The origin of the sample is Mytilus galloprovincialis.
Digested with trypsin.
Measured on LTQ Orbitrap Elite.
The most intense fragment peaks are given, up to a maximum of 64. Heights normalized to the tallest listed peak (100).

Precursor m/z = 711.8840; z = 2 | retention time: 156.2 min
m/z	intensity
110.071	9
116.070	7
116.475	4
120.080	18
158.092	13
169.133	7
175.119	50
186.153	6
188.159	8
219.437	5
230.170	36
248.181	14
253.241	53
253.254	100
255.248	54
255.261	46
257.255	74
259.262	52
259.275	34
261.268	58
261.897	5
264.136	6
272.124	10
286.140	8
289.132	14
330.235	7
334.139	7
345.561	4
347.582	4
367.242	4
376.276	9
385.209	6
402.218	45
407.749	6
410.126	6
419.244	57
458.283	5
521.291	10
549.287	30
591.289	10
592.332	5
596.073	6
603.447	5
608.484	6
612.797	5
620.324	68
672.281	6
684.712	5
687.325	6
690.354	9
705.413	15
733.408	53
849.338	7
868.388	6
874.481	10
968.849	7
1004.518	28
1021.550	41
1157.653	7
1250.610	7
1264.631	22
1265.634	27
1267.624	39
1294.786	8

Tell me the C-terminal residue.
That is arginine (R).

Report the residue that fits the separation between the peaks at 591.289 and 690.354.
Spacing 99.065 -> valine (V), residue mass 99.068.

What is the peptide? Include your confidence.
(+229.16)-GDFALVGDLMR [99%]

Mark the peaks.
175.119 is y1 +R; 419.244 is y3 +LM; 591.289 is y5 +GD; 690.354 is y6 +V; 874.481 is y8 +AL; 1021.550 is y9 +F; 402.218 is b2 +(+229.16)-GD; 549.287 is b3 +F; 620.324 is b4 +A; 733.408 is b5 +L; 1004.518 is b8 +VGD; 158.092 is y1-NH3; 289.132 is y2-NH3; 521.291 is a3; 592.332 is a4; 705.413 is a5; 272.124 is internal VGD; 286.140 is internal GDL; 334.139 is internal DFA; 385.209 is internal LVGD; 120.080 is immonium F; 230.170 is cleaved tag

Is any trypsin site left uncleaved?
No.